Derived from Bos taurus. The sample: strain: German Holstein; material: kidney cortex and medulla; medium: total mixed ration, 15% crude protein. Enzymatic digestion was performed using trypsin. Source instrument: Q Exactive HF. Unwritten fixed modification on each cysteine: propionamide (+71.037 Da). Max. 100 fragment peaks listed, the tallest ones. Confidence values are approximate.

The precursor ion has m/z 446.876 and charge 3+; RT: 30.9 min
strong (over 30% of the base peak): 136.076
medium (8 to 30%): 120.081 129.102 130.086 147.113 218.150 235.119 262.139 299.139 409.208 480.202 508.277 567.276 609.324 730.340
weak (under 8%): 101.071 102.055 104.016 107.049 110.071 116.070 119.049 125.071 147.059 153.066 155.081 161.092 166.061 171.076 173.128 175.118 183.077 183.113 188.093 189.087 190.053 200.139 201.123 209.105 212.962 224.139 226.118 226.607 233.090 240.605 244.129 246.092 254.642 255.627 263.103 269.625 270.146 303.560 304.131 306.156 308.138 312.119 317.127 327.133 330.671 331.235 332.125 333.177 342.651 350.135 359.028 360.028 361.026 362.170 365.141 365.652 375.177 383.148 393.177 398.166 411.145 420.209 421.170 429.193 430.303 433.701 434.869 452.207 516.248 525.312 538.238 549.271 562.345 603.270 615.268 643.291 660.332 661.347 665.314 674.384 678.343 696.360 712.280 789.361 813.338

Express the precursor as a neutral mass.
(m/z − 1.00728) × 3 = 1337.606 Da.

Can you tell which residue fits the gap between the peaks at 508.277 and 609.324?
With a residue mass of 101.048, threonine (T) matches the gap of 101.047.

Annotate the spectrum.
110.071 immonium H | 120.081 immonium F | 129.102 y(1)-18 | 130.086 y(1)-17 | 136.076 immonium Y | 147.113 y(1) | 161.092 ST-28 internal | 171.076 ST-18 internal | 173.128 TV-28 internal | 183.113 TV-18 internal | 189.087 ST internal | 201.123 TV internal | 209.105 HA internal | 235.119 b(2) | 240.605 b(4)^2 | 244.129 y(2)-18 | 246.092 AC internal | 254.642 y(4)^2 | 262.139 y(2) | 263.103 FD internal | 306.156 b(3) | 362.170 VFD internal | 365.652 b(6)^2 | 383.148 HAC internal | 409.208 y(3) | 452.207 a(4) | 480.202 b(4) | 508.277 y(4) | 609.324 y(5) | 678.343 y(6)-18 | 696.360 y(6) | 712.280 b(6)-18 | 813.338 b(7)-18

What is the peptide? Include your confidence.
1. PHACYSTVFDK: 0.99

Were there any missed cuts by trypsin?
Missed cleavages: none.

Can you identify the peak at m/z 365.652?
m/z 365.652 is identified as b(6)^2, representing the first 6 residues (PHACYS), charge 2+.

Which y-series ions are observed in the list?
y1, y2, y3, y4, y5 and y6.

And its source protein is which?
Albumin (ALB, P02769), residues 389 to 399.